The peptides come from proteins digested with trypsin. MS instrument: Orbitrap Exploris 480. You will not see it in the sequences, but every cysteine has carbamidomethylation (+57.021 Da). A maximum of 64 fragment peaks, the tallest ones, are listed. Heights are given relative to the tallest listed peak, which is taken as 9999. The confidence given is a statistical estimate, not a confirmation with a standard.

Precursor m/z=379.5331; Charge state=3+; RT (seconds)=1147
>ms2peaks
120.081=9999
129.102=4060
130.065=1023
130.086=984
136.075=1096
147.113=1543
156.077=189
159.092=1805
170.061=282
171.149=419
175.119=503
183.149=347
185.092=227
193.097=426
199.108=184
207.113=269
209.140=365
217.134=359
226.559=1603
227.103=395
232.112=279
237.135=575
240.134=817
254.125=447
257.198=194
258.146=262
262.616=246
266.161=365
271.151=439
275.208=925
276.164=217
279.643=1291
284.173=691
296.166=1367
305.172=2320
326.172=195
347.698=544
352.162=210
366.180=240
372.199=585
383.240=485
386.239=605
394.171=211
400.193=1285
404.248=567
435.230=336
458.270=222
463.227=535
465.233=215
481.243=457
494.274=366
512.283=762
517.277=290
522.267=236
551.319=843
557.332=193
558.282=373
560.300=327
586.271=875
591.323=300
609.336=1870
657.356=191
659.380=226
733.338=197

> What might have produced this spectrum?
NREWFEKK (secure)

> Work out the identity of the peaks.
120.081,F immonium
129.102,y1-H2O
130.086,y1-NH3
147.113,y1
159.092,W immonium
240.134,int(EK-H2O)
254.125,b2-NH3
257.198,y2-H2O
258.146,int(EK)
271.151,b2
275.208,y2
276.164,y4^2
372.199,a3
386.239,y3-H2O
400.193,b3
404.248,y3
551.319,y4
558.282,a4
586.271,b4
733.338,b5

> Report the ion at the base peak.
Ion F immonium is the peak at m/z 120.081: the immonium ion of phenylalanine.

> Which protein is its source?
Probable tRNA sulfurtransferase (thiI, H9UAT2), residues 18 to 25.